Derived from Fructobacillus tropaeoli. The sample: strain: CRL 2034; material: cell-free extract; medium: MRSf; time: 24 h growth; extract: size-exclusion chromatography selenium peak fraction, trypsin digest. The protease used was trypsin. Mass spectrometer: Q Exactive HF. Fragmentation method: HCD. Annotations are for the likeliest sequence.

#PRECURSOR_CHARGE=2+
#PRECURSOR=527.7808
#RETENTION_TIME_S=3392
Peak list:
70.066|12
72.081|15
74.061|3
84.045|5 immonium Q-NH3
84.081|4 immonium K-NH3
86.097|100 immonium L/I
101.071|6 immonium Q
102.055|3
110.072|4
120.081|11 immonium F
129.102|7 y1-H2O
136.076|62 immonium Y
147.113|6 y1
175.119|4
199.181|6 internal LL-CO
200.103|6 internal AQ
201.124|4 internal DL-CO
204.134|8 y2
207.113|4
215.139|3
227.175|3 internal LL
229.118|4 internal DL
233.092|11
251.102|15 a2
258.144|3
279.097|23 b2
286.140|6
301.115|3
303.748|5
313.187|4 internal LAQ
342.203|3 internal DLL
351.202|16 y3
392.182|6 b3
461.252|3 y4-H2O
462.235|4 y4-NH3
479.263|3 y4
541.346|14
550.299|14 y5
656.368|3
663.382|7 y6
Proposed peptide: YDLLAQFGK
Certainty: 99%
Competing matches: none found
PTMs: none
Molecular formula: C50H75N11O14
Precursor error: -2.3 ppm
Matched intensity: 78%
From protein: DNA segregation ATPase FtsK/SpoIIIE or related protein (FtsK) (R53137_KAKDMLNK_00552, A0ABN9YNW0)
Position in protein: 543-551
Organism: Fructobacillus tropaeoli
Precursor neutral mass: 1053.547 Da